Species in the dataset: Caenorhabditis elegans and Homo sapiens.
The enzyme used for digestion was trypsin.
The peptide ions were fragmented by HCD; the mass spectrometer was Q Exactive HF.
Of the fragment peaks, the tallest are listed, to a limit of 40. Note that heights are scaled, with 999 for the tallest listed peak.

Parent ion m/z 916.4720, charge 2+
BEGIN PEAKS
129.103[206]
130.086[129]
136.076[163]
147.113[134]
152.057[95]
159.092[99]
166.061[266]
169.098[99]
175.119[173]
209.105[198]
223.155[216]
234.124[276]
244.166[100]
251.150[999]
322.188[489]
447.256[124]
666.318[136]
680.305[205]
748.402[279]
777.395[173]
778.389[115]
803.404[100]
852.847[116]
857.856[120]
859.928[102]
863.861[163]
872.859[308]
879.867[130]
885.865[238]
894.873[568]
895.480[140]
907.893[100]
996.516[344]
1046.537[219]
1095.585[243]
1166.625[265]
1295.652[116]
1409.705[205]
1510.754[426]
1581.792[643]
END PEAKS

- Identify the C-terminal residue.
  Arginine (R).

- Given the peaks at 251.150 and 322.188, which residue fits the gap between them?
  Gap 71.038: alanine (A), residue mass 71.037.

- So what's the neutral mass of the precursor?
  Applying (m/z − 1.00728) × 2 yields 1830.929 Da.

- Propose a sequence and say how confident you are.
  LHATNEAVTFPTEVFR (99%)

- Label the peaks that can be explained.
  251.15: b2 | 1581.79: y14 | 322.19: b3 | 1510.75: b14 | 996.52: y8 | 748.40: y6 | 1166.63: y10 | 1095.59: y9 | 223.16: a2 | 1409.71: y12 | 209.11: internal HA | 175.12: y1 | 666.32: b6 | 859.93: y15++

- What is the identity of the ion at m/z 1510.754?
  At m/z 1510.754: b14, corresponding to the first 14 residues (LHATNEAVTFPTEV), charge 1+.

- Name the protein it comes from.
  Major sperm protein (CELE_T23F11.2, Q22694, Caenorhabditis elegans), residues 39 to 54.

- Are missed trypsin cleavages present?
  Missed cleavages: none.

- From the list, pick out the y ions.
  y1, y6, y8, y9, y10, y12, y14 and y15.